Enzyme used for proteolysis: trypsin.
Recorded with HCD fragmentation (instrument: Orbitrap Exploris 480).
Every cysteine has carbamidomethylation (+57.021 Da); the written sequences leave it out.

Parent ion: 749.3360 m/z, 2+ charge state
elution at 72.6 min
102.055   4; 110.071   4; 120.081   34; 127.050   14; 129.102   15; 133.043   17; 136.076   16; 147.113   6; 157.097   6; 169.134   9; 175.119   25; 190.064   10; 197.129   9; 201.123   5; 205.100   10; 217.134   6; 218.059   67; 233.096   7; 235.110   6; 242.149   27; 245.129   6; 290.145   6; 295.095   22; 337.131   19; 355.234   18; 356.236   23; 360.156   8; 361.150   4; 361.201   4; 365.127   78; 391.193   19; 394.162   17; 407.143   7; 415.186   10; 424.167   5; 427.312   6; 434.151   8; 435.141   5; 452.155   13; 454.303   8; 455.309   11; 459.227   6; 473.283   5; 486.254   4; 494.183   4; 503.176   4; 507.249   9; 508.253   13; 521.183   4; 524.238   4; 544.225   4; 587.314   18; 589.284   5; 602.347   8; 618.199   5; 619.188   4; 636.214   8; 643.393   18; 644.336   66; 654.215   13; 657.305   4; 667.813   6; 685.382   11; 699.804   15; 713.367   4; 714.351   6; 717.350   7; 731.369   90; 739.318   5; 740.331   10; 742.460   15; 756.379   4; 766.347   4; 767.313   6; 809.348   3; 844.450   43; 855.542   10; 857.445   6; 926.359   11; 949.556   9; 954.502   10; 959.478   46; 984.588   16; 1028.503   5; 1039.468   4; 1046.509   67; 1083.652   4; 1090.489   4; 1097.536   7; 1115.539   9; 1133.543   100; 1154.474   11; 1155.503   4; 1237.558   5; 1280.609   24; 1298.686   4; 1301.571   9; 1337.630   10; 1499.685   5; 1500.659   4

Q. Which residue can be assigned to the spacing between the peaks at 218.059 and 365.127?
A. The gap is 147.068, which matches phenylalanine (F), residue mass 147.068.

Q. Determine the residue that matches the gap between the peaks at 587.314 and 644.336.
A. Gap 57.022: glycine (G), residue mass 57.021.

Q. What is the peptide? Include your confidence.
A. CGFSSDLSGPVTDR
Estimated confidence: secure, 99%
Close rivals: n/a

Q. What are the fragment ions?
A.
  120.081 immonium F
  133.043 a1
  169.134 PV-28 internal
  175.119 y1
  190.064 a2
  197.129 PV internal
  201.123 LS internal
  218.059 b2
  235.110 FS internal
  290.145 y2
  337.131 a3
  365.127 b3
  391.193 y3
  424.167 a4
  434.151 b4-18
  452.155 b4
  521.183 b5-18
  587.314 y5
  636.214 b6-18
  644.336 y6
  654.215 b6
  731.369 y7
  740.331 precursor-18(2+)
  844.450 y8
  959.478 y9
  1028.503 y10-18
  1046.509 y10
  1115.539 y11-18
  1133.543 y11
  1280.609 y12
  1337.630 y13

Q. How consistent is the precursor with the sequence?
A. The calculated m/z equals 749.3356; accordingly, the error equals +0.6 ppm.

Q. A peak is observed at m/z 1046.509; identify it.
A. The ion y10 accounts for m/z 1046.509: the last 10 residues (SDLSGPVTDR), charge 1+.